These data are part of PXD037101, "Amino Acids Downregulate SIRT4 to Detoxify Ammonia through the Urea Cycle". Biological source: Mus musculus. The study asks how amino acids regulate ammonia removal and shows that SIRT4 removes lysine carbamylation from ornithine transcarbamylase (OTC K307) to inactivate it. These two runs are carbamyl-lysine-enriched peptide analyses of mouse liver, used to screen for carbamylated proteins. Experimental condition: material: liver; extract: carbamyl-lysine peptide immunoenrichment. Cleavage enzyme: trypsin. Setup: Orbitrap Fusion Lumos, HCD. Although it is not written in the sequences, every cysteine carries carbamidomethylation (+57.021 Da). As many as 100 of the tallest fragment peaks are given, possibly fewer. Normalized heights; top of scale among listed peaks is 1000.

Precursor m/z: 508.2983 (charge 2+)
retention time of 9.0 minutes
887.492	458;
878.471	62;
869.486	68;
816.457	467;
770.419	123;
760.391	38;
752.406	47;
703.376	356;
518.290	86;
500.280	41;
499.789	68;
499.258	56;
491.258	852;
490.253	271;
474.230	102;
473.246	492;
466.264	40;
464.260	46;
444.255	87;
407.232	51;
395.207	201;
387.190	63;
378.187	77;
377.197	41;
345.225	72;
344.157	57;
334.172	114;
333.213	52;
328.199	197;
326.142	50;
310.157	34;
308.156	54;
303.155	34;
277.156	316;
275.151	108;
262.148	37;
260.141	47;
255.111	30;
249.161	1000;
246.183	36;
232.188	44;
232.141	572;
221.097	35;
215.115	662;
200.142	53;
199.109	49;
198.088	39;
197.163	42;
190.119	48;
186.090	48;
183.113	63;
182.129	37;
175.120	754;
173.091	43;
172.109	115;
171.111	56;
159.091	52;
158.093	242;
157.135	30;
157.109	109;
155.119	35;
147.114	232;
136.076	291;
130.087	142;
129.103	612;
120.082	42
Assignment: KALGQGQSVK (99%)
Modified residues: none
Elemental formula: C43H78N14O14
Calculated monoisotopic mass: 1014.5822 Da
Mass error: -0.1 ppm
Intensity explained: 28%
Bonds covered: 7 of 9
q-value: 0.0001
Protein match: Nicotinamide/nicotinic acid mononucleotide adenylyltransferase 3 (Nmnat3, Q99JR6)
Position in protein: 206-215
Taxon: Mus musculus
Order not shown by the fragments: G4-Q5, G6-Q7
Labelled peaks: 147.114: y1, 246.183: y2, 333.213: y3, 518.290: y5, 703.376: y7, 816.457: y8, 887.492: y9, 444.255: y9++, 200.142: b2, 770.419: b8, 869.486: b9, 129.103: y1-H2O, 130.087: y1-NH3, 500.280: y5-H2O, 182.129: b2-H2O, 183.113: b2-NH3, 752.406: b8-H2O, 377.197: b8-NH3++, 499.789: precursor-NH3++